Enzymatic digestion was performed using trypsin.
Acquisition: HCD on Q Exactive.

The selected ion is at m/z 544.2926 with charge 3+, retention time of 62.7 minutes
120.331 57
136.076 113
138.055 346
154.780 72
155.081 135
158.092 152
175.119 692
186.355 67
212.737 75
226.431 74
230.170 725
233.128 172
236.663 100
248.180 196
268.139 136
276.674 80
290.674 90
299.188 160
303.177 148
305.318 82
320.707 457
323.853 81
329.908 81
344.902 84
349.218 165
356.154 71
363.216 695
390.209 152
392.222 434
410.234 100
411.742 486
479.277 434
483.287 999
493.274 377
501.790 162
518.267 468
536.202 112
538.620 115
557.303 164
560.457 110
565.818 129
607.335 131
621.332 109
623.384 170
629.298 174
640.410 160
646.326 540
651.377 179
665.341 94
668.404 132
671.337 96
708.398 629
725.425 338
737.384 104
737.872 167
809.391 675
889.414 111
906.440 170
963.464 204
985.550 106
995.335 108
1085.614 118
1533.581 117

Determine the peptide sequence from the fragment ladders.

The precursor has m/z 544.2926 and charge 3+, which gives a neutral mass of 1629.856 Da.

The y series goes from the C-terminus, and its starting value is water plus a proton (19.018):
y1 175.119: +156.101 = R
y2 303.177: +128.058 = Q
y3 390.209: +87.032 = S
y4 518.267: +128.058 = Q
y5 646.326: +128.059 = Q
y6 809.391: +163.065 = Y
y7 906.440: +97.049 = P
y8 963.464: +57.024 = G
Taking the last y ion from MH+ leaves 667.40 = residues left unassigned

The b-ion series, read from the N-terminus, with a start of 1.007 (one proton):
b? 668.404: +667.397 = residues left unassigned
b? 725.425: +57.021 = G
b? 985.550: +260.125 = a gap, perhaps L/I + M(+15.99), or P + Y

From these steps alone: (667.397 Da)GPYQQSQR.

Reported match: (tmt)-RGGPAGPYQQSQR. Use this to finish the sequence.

667.397 = (tmt)-RGGPA (calculated 667.397)
Total: 1629.854 Da calculated, 1629.856 Da from the precursor.

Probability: 0.99
Explained peaks:
Imm-Y	136.076
internal-GP	155.081
y1-NH3	158.092
y1	175.119
cleaved tag	230.170
b4-NH3++	290.674
b4++	299.188
y2	303.177
b6++	363.216
y3	390.209
b7++	411.742
b3-NH3	483.287
b8++	493.274
y4	518.267
precursor-NH3+++	538.620
b9++	557.303
b10++	621.332
y5-NH3	629.298
a5	640.410
y5	646.326
b5-NH3	651.377
b5	668.404
b6-NH3	708.398
b6	725.425
y6	809.391
y7-NH3	889.414
y7	906.440
y8	963.464
b8	985.550